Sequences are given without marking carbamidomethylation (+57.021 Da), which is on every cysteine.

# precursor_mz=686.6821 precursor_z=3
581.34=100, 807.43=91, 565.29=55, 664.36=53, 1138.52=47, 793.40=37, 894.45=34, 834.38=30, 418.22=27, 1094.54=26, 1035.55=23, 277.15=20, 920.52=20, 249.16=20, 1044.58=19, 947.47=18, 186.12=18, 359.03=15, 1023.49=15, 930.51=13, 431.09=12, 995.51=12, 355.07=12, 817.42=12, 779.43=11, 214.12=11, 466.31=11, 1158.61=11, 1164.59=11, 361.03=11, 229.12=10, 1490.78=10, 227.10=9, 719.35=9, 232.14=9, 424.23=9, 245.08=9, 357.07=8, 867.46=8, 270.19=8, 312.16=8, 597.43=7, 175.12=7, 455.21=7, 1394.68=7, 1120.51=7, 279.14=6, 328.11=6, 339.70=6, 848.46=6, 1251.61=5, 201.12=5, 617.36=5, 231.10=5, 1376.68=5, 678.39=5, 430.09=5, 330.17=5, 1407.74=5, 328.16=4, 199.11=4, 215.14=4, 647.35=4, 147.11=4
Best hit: RLPVDPEIDETEVFWGR, probability 0.99
Precursor mass error: +1.3 ppm | Share of listed intensity explained: 63% | Bonds covered: 14 of 16 | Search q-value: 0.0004 | Precursor neutral mass: 2057.024 Da
Annotated peaks:
581.34=100 b(5), 807.43=91 b(7), 565.29=55 y(4), 664.36=53 y(5), 1138.52=47 y(9), 793.40=37 y(6), 894.45=34 y(7), 834.38=30 unassigned, 418.22=27 y(3), 1094.54=26 unassigned, 1035.55=23 b(9), 277.15=20 unassigned, 920.52=20 b(8), 249.16=20 unassigned, 1044.58=19 unassigned, 947.47=18 unassigned, 186.12=18 unassigned, 359.03=15 unassigned, 1023.49=15 y(8), 930.51=13 unassigned, 431.09=12 unassigned, 995.51=12 unassigned, 355.07=12 unassigned, 817.42=12 unassigned, 779.43=11 unassigned, 214.12=11 unassigned, 466.31=11 b(4), 1158.61=11 unassigned, 1164.59=11 b(10), 361.03=11 unassigned, 229.12=10 ID internal, 1490.78=10 unassigned, 227.10=9 PE internal, 719.35=9 unassigned, 232.14=9 y(2), 424.23=9 unassigned, 245.08=9 DE internal, 357.07=8 unassigned, 867.46=8 unassigned, 270.19=8 b(2), 312.16=8 PVD internal, 597.43=7 unassigned, 175.12=7 y(1), 455.21=7 DPEI internal, 1394.68=7 b(12), 1120.51=7 y(9)-H2O, 279.14=6 unassigned, 328.11=6 unassigned, 339.70=6 b(6)^2, 848.46=6 unassigned, 1251.61=5 y(10), 201.12=5 ID-CO internal, 617.36=5 unassigned, 231.10=5 ET internal, 1376.68=5 b(12)-H2O, 678.39=5 b(6), 430.09=5 unassigned, 330.17=5 TEV internal, 1407.74=5 unassigned, 328.16=4 unassigned, 199.11=4 PE-CO internal, 215.14=4 unassigned, 647.35=4 unassigned, 147.11=4 unassigned

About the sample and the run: The specimen is from Flavobacterium johnsoniae. Peptides were produced with trypsin as the protease. The instrument used was Q Exactive Plus. Charge deconvolution was applied to those fragments whose charge was readable.